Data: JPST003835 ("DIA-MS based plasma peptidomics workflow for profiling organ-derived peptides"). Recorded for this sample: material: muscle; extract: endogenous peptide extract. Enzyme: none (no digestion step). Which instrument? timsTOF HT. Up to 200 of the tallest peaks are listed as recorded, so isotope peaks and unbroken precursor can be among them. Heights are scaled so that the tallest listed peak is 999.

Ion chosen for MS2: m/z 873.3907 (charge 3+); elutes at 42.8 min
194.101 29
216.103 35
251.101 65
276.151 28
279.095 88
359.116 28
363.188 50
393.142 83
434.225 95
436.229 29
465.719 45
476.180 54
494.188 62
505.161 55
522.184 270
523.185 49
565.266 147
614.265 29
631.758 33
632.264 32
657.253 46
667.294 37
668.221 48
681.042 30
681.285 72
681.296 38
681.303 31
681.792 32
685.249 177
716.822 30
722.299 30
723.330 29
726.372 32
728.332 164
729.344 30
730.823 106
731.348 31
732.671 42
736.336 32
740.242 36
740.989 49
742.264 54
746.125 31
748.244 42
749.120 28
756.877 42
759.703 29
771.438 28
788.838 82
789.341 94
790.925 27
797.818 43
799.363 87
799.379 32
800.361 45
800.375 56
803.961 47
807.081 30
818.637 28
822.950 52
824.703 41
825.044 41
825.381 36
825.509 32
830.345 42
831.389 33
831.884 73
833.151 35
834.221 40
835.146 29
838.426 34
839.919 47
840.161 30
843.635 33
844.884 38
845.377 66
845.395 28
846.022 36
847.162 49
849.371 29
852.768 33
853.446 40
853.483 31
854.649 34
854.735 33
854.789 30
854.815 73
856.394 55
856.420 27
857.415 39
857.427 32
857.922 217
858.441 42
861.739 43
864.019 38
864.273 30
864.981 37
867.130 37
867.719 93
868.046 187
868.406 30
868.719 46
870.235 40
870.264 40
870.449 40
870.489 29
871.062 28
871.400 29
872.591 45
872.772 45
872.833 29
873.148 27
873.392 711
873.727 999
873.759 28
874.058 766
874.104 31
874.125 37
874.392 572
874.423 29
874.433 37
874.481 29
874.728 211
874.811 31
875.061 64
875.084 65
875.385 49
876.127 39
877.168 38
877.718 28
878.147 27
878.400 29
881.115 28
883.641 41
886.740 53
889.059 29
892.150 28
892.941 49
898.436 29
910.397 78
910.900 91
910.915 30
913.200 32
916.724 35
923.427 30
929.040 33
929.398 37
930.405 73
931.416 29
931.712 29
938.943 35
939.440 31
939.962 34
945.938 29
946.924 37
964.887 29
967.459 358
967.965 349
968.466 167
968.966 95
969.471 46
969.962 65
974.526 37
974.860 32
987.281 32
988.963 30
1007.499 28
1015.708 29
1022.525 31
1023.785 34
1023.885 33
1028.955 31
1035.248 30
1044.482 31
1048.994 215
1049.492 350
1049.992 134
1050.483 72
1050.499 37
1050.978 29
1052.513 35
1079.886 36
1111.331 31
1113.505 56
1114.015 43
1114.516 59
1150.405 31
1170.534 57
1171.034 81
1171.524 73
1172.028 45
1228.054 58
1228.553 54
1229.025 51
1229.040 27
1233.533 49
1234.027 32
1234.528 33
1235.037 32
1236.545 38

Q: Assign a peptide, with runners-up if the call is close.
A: YDNEYGYSNRVVDLMAYMASKE [0.99]

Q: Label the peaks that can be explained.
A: 251.101: a2; 276.151: y2; 279.095: b2; 363.188: y3; 393.142: b3; 434.225: y4; 494.188: a4; 505.161: b4-NH3; 522.184: b4; 523.185: b4 13C; 565.266: y5; 631.758: b10++; 632.264: b10++ 13C; 657.253: a5; 668.221: b5-NH3; 681.296: b11++; 681.792: b11++ 13C; 685.249: b5; 722.299: b12-NH3++; 728.332: y6; 730.823: b12++; 742.264: b6; 756.877: y13++; 799.363: y7; 800.361: y7 13C; 844.884: b14++; 857.415: y15++; 867.719: prec-NH3+++; 868.046: prec-NH3+++ 13C; 873.392: prec+++; 873.727: prec+++ 13C; 874.058: prec+++ 13C2; 874.392: prec+++ 13C3; 910.397: b15++; 910.900: b15++ 13C; 930.405: y8; 931.416: y8 13C; 938.943: y16++; 939.440: y16++ 13C; 945.938: b16++; 967.459: y17++; 967.965: y17++ 13C; 968.466: y17++ 13C2; 968.966: y17++ 13C3; 1048.994: y18++; 1049.492: y18++ 13C; 1049.992: y18++ 13C2; 1050.499: y18++ 13C3; 1113.505: y19++; 1114.015: y19++ 13C; 1114.516: y19++ 13C2; 1170.534: y20++; 1171.034: y20++ 13C; 1228.054: y21++; 1228.553: y21++ 13C

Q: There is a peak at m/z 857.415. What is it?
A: The ion y15++ accounts for m/z 857.415: the last 15 residues (SNRVVDLMAYMASKE), charge 2+.

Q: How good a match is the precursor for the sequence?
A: The theoretical value, m/z 873.3894, yields a relative error of +1.4 ppm.